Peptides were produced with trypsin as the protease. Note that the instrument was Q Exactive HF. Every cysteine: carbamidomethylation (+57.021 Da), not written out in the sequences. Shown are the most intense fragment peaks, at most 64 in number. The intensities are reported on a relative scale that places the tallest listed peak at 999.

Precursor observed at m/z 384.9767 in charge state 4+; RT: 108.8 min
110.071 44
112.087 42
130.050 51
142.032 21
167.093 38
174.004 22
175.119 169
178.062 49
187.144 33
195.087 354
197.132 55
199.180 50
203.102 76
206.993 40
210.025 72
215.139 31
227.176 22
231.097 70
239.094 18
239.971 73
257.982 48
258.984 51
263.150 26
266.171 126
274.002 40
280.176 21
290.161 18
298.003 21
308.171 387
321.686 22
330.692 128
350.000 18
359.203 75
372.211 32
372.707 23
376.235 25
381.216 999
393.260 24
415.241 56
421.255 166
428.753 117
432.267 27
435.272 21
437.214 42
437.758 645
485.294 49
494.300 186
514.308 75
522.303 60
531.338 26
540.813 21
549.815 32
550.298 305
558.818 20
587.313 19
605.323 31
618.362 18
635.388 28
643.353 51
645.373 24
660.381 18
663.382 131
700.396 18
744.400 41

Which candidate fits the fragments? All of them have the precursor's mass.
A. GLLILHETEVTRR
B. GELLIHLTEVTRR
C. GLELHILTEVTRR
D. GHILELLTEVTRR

Best fit: D

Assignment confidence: very high
Ion assignments: 110.071 -> immonium H, 112.087 -> immonium R-NH3, 167.093 -> a2, 175.119 -> y1, 187.144 -> int. LT-CO, 195.087 -> b2, 199.180 -> int. IL-CO, 203.102 -> int. TE-CO, 215.139 -> int. LT, 227.176 -> int. IL, 231.097 -> int. TE, 266.171 -> y4++, 280.176 -> a3, 290.161 -> b3-H2O, 308.171 -> b3, 321.686 -> y5-H2O++, 330.692 -> y5++, 372.211 -> y6-H2O++, 372.707 -> y6-NH3++, 381.216 -> y6++, 393.260 -> a4, 415.241 -> y3-NH3, 421.255 -> b4, 428.753 -> y7-H2O++, 432.267 -> y3, 437.758 -> y7++, 485.294 -> y8-H2O++, 494.300 -> y8++, 514.308 -> y4-NH3, 522.303 -> a5, 531.338 -> y4, 549.815 -> y9-H2O++, 550.298 -> b5, 558.818 -> y9++, 635.388 -> a6, 643.353 -> y5-NH3, 645.373 -> b6-H2O, 660.381 -> y5, 663.382 -> b6, 744.400 -> y6-NH3